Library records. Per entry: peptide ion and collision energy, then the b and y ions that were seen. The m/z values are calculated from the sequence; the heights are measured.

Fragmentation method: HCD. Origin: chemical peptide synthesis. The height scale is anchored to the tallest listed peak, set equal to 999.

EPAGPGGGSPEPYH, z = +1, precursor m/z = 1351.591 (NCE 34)
1) mass=156.077; height=511; assignment=y1
2) mass=227.103; height=147; assignment=b2
3) mass=319.140; height=126; assignment=y2
4) mass=416.193; height=999; assignment=y3
5) mass=545.235; height=29; assignment=y4
6) mass=566.257; height=23; assignment=b7
7) mass=623.278; height=33; assignment=b8
8) mass=642.288; height=492; assignment=y5
9) mass=710.310; height=117; assignment=b9
10) mass=729.320; height=120; assignment=y6
11) mass=786.342; height=74; assignment=y7
12) mass=807.363; height=81; assignment=b10
13) mass=843.363; height=118; assignment=y8
14) mass=900.385; height=108; assignment=y9
15) mass=936.406; height=56; assignment=b11
16) mass=997.437; height=210; assignment=y10
17) mass=1054.459; height=235; assignment=y11
18) mass=1125.496; height=119; assignment=y12
19) mass=1196.522; height=42; assignment=b13
20) mass=1222.549; height=128; assignment=y13

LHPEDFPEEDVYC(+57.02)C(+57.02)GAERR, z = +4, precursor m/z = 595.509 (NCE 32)
1) mass=166.114; height=20; assignment=y2^2
2) mass=175.119; height=137; assignment=y1
3) mass=251.150; height=401; assignment=b2
4) mass=331.220; height=87; assignment=y2
5) mass=357.820; height=19; assignment=y8^3
6) mass=370.174; height=23; assignment=b6^2
7) mass=374.680; height=40; assignment=y6^2
8) mass=418.701; height=33; assignment=b7^2
9) mass=454.695; height=155; assignment=y7^2
10) mass=477.246; height=32; assignment=b4
11) mass=536.227; height=470; assignment=y8^2
12) mass=547.565; height=280; assignment=y13^3
13) mass=585.761; height=649; assignment=y9^2
14) mass=588.321; height=23; assignment=y5
15) mass=592.273; height=340; assignment=b5
16) mass=643.274; height=718; assignment=y10^2
17) mass=707.796; height=999; assignment=y11^2
18) mass=739.341; height=841; assignment=b6
19) mass=748.352; height=21; assignment=y6
20) mass=772.317; height=666; assignment=y12^2
21) mass=820.843; height=421; assignment=y13^2
22) mass=836.394; height=14; assignment=b7
23) mass=894.377; height=37; assignment=y14^2
24) mass=908.383; height=15; assignment=y7
25) mass=951.891; height=29; assignment=y15^2
26) mass=965.436; height=83; assignment=b8
27) mass=1016.412; height=19; assignment=y16^2
28) mass=1209.506; height=28; assignment=b10

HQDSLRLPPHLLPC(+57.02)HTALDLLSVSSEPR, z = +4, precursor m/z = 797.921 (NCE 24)
1) mass=175.119; height=71; assignment=y1
2) mass=266.125; height=59; assignment=b2
3) mass=272.172; height=321; assignment=y2
4) mass=401.214; height=108; assignment=y3
5) mass=488.246; height=249; assignment=y4
6) mass=575.278; height=541; assignment=y5
7) mass=591.312; height=62; assignment=b10^2
8) mass=601.314; height=88; assignment=b15^3
9) mass=634.997; height=228; assignment=b16^3
10) mass=647.854; height=86; assignment=b11^2
11) mass=658.676; height=229; assignment=b17^3
12) mass=674.347; height=268; assignment=y6
13) mass=696.370; height=293; assignment=b18^3
14) mass=704.396; height=187; assignment=b12^2
15) mass=734.713; height=662; assignment=b19^3
16) mass=761.379; height=999; assignment=y7
17) mass=772.407; height=800; assignment=b20^3
18) mass=810.102; height=420; assignment=b21^3
19) mass=839.113; height=197; assignment=b22^3
20) mass=850.453; height=65; assignment=b7
21) mass=874.463; height=350; assignment=y8
22) mass=891.446; height=75; assignment=y16^2
23) mass=987.510; height=158; assignment=b17^2
24) mass=987.547; height=158; assignment=y9
25) mass=1102.574; height=226; assignment=y10
26) mass=1158.108; height=68; assignment=b20^2
27) mass=1215.658; height=87; assignment=y11
28) mass=1286.695; height=106; assignment=y12

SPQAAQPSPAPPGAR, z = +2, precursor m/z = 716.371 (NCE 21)
1) mass=175.119; height=21; assignment=y1
2) mass=185.092; height=13; assignment=b2
3) mass=313.151; height=31; assignment=b3
4) mass=384.188; height=130; assignment=b4
5) mass=400.230; height=21; assignment=y4
6) mass=455.225; height=226; assignment=b5
7) mass=489.262; height=18; assignment=y10^2
8) mass=497.283; height=178; assignment=y5
9) mass=560.299; height=7; assignment=y12^2
10) mass=583.283; height=694; assignment=b6
11) mass=624.328; height=118; assignment=y13^2
12) mass=665.373; height=88; assignment=y7
13) mass=672.855; height=39; assignment=y14^2
14) mass=680.336; height=23; assignment=b7
15) mass=752.405; height=29; assignment=y8
16) mass=767.368; height=54; assignment=b8
17) mass=849.458; height=999; assignment=y9
18) mass=935.458; height=109; assignment=b10
19) mass=977.516; height=207; assignment=y10
20) mass=1032.511; height=9; assignment=b11
21) mass=1048.553; height=123; assignment=y11
22) mass=1119.591; height=60; assignment=y12
23) mass=1247.649; height=15; assignment=y13
24) mass=1257.622; height=17; assignment=b14

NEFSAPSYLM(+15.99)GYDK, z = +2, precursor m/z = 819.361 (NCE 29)
1) mass=147.113; height=111; assignment=y1
2) mass=244.093; height=769; assignment=b2
3) mass=262.140; height=154; assignment=y2
4) mass=391.161; height=455; assignment=b3
5) mass=478.193; height=114; assignment=b4
6) mass=482.225; height=107; assignment=y4
7) mass=545.250; height=166; assignment=y9^2
8) mass=549.230; height=45; assignment=b5
9) mass=580.768; height=41; assignment=y10^2
10) mass=629.260; height=123; assignment=y5
11) mass=733.315; height=26; assignment=b7
12) mass=742.344; height=85; assignment=y6
13) mass=905.407; height=66; assignment=y7
14) mass=992.439; height=86; assignment=y8
15) mass=1089.492; height=999; assignment=y9
16) mass=1160.529; height=233; assignment=y10
17) mass=1247.561; height=295; assignment=y11
18) mass=1394.630; height=192; assignment=y12

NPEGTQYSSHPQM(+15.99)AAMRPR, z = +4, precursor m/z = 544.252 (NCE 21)
1) mass=212.103; height=290; assignment=b2
2) mass=341.146; height=180; assignment=b3
3) mass=358.516; height=50; assignment=y9^3
4) mass=398.167; height=49; assignment=b4
5) mass=462.224; height=203; assignment=y12^3
6) mass=516.578; height=326; assignment=y13^3
7) mass=537.271; height=283; assignment=y9^2
8) mass=551.233; height=68; assignment=b10^2
9) mass=559.265; height=186; assignment=y14^3
10) mass=592.947; height=145; assignment=y15^3
11) mass=611.954; height=999; assignment=y16^3
12) mass=627.273; height=31; assignment=b6
13) mass=654.969; height=304; assignment=y17^3
14) mass=687.319; height=87; assignment=y18^3
15) mass=692.832; height=69; assignment=y12^2
16) mass=774.364; height=76; assignment=y13^2